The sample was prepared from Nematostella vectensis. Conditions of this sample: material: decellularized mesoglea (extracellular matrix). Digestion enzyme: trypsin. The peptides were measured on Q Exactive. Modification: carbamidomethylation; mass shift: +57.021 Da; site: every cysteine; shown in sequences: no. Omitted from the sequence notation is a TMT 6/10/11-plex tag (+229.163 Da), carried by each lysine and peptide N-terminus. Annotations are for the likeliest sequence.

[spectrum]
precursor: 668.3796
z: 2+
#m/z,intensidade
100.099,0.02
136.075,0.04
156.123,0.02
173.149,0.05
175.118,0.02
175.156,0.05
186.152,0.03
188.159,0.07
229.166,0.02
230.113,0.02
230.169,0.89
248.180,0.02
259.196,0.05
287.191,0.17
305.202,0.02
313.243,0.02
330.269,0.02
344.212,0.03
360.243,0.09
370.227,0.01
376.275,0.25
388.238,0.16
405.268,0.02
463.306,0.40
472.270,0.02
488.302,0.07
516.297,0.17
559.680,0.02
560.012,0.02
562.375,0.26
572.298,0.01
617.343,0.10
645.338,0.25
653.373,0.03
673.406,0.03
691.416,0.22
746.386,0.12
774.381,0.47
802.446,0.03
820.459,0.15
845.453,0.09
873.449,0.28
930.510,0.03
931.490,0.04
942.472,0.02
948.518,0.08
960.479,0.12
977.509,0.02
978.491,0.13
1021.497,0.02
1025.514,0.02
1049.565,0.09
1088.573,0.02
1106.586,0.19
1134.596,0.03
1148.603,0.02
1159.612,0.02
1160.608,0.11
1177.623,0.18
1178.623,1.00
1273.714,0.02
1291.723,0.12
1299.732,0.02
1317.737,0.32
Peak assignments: 376.28 y1 +K, 463.31 y2 +S, 562.38 y3 +V, 691.42 y4 +E, 820.46 y5 +E, 948.52 y6 +Q, 1049.57 y7 +T, 287.19 b1 +G, 388.24 b2 +T, 516.30 b3 +Q, 645.34 b4 +E, 774.38 b5 +E, 873.45 b6 +V, 960.48 b7 +S, 673.41 y4-H2O, 802.45 y5-H2O, 930.51 y6-H2O, 931.49 y6-NH3, 370.23 b2-H2O, 942.47 b7-H2O, 259.20 a1, 360.24 a2, 488.30 a3, 617.34 a4, 746.39 a5, 845.45 a6, 230.11 internal TQ, 230.17 tag ion
Possible peptides:
1. GTQEEVSK	99%
PTMs: only the fixed ones; Chemical formula: C51[13C]8H100N12[15N]2O20; Precursor mass error: -0.1 ppm; Share of listed intensity explained: 63%; Bond coverage: 7 of 7; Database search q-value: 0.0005; Precursor neutral mass: 1334.745 Da; Order taken from the database: none